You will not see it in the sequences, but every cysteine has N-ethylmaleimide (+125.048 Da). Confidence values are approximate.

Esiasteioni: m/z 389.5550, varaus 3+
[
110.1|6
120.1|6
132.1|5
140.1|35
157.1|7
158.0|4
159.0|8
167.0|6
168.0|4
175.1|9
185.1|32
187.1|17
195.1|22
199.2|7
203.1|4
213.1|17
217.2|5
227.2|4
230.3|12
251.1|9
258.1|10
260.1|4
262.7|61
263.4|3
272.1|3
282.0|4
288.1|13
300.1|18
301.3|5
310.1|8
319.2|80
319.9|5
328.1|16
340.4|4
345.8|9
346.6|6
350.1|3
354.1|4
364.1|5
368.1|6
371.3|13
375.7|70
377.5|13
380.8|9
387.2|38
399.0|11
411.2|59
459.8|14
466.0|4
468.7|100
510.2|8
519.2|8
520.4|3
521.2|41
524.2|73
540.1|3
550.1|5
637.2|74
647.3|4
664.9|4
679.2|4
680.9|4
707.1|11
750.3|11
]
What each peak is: 175.1 is y1 | 288.1 is y2 | 387.2 is y3 | 524.2 is y4 | 262.7 is y4^2 | 637.2 is y5 | 319.2 is y5^2 | 750.3 is y6 | 375.7 is y6^2 | 251.1 is y6^3 | 411.2 is y7^2 | 468.7 is y8^2 | 519.2 is y9^2 | 157.1 is y1-H2O | 459.8 is y8-H2O^2 | 328.1 is b3-H2O | 399.0 is b4-H2O | 203.1 is a2 | 213.1 is b2-H2O or y5^3 | 110.1 is imm(H)
Interpretation: ETDAIIHVLR
Confidence in the match: low
Other possibilities: ETDAILHVLR, low
Observed mass: 1165.643 Da

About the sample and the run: The enzyme used for digestion was trypsin. Spectra were acquired by HCD fragmentation; the instrument was Orbitrap Fusion Lumos. Fragment tolerance: 0.5 m/z.